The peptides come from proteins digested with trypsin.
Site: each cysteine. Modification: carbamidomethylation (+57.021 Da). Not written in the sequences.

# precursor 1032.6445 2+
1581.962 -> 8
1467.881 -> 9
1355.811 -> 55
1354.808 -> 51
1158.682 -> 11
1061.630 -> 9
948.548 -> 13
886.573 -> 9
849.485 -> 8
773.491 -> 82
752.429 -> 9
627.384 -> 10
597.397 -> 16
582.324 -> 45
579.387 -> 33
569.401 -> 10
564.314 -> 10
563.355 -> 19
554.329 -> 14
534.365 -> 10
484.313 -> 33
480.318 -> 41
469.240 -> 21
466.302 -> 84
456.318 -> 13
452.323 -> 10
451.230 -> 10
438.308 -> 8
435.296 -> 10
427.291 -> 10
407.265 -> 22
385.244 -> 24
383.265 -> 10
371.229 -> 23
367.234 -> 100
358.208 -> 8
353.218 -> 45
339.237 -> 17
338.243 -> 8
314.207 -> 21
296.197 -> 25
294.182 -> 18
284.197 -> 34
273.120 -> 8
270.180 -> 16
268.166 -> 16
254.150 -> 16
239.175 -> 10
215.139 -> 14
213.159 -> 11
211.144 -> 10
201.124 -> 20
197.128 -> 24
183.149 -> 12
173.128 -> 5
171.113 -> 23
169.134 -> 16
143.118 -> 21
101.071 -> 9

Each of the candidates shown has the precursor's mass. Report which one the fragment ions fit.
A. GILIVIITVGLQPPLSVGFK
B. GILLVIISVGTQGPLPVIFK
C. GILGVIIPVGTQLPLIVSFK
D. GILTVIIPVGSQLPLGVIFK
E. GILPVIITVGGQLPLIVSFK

Option D.

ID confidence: firm, 99%
Peaks accounted for:
294.182: y2
407.265: y3
563.355: y5
773.491: y7
886.573: y8
1158.682: y11
1354.808: y13
1467.881: y14
171.113: b2
284.197: b3
385.244: b4
484.313: b5
597.397: b6
367.234: b4-H2O
466.302: b5-H2O
579.387: b6-H2O
143.118: a2
456.318: a5
569.401: a6
169.134: PV-CO internal
173.128: TV-CO internal
183.149: IP-CO internal
197.128: PV internal
201.124: TV internal
211.144: IP internal
213.159: VI internal
215.139: LT internal
254.150: PVG internal
268.166: PLG internal
270.180: LGV internal
273.120: GSQ internal
296.197: LTV-H2O internal
314.207: LTV internal
383.265: LGVI internal
427.291: ILTV internal
469.240: PVGSQ internal
480.318: PLGVI internal
582.324: PVGSQL internal
627.384: PLGVIF internal
101.071: immonium Q
1355.811: y13+i